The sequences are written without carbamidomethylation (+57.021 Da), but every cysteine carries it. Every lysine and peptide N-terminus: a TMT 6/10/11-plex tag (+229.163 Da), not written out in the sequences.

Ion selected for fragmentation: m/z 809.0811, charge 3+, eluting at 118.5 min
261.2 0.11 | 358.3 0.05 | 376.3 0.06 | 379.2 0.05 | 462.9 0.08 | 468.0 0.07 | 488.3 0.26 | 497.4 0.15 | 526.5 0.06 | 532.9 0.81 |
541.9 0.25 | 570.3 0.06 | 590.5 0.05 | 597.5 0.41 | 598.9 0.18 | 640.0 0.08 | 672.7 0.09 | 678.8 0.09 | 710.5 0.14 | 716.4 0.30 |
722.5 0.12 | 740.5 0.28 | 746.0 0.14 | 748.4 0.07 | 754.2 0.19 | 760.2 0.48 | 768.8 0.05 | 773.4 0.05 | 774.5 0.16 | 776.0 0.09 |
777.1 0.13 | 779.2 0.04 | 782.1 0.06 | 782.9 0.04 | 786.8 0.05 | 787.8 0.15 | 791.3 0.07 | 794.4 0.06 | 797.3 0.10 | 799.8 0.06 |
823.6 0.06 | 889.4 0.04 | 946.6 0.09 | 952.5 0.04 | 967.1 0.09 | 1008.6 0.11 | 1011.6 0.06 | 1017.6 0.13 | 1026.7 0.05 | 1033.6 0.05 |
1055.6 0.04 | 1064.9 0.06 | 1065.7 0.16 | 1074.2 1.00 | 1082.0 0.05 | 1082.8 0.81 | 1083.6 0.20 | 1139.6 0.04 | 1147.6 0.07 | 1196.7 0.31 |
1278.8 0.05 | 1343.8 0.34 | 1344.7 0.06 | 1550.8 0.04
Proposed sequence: QPAAPETSAPVNSGDPTTTILE 0.99
Modifications: only the fixed ones | Monoisotopic mass: 2424.2223 Da | Mass error: -0.3 ppm | Backbone bonds with an ion: 15 of 21 | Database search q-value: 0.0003 | Source protein: Y-box-binding protein 2 (YBX2, Q9Y2T7) | Position in protein: 343-364 | Protein's organism: Homo sapiens | Stretches of unproven order: P2-A3, P5-E6, P10-V11, P16-T19
Peak identities: 261.2 -> y2 | 358.3 -> b1 | 462.9 -> b7 2+ | 526.5 -> b3 | 541.9 -> b9 2+ | 597.5 -> b4 | 640.0 -> b11 2+ | 740.5 -> b13 2+ | 760.2 -> b14-H2O 2+ | 774.5 -> y7 | 823.6 -> b6 | 889.4 -> y8 | 946.6 -> y9 | 967.1 -> b18-H2O 2+ | 1011.6 -> b8 | 1017.6 -> b19-H2O 2+ | 1026.7 -> b19 2+ | 1033.6 -> y10 | 1065.7 -> b9-NH3 | 1074.2 -> b20-H2O 2+ | 1082.8 -> b9 | 1083.6 -> b9 iso1 | 1139.6 -> b21 2+ | 1147.6 -> y11 | 1278.8 -> b11 | 1343.8 -> y13 | 1344.7 -> y13 iso1

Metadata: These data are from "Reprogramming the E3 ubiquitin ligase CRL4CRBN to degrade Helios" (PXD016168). This one is from Homo sapiens. Sample conditions: run type: fraction series; strain: Jurkat; material: cells; health: T-cell acute lymphoblastic leukemia cell line; time: 4 hours; tmt channels: vehicle (DMSO) x3, ALV1 1 µM, ALV2 1 µM; fraction: 18. Protease: trypsin. Data were collected with CID fragmentation on Orbitrap Fusion Lumos. MS2 resolution: low (0.5 m/z tolerance).